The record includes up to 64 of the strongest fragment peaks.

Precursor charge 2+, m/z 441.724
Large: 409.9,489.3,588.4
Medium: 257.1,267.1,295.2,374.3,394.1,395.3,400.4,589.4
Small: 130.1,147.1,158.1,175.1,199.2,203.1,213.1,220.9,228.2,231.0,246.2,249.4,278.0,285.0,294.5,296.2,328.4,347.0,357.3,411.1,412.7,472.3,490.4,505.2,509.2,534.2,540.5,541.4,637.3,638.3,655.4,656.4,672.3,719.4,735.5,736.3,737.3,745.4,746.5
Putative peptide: M(ox)FVDQVK 0.99
PTMs: oxidation on M1; Molecular formula: C39H63N9O12S; Matched intensity: 46%; Protein match: GTPase Obg (obg, P20964); Protein's organism: Bacillus subtilis; Precursor neutral mass: 881.433 Da
Identified fragments:
- y_1, 147.1
- a_2, 267.1
- b_2, 295.2
- y_3-NH3, 357.3
- y_3, 374.3
- b_3, 394.1
- y_4, 489.3
- y_4 isotope, 490.4
- b_4, 509.2
- y_5, 588.4
- y_5 isotope, 589.4
- b_5, 637.3
- y_6, 735.5

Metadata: The biological material was derived from Bacillus subtilis subsp. subtilis str. 168. Cleaved with trypsin. MS used: Q Exactive Plus. Fragment tolerance: 0.5 m/z.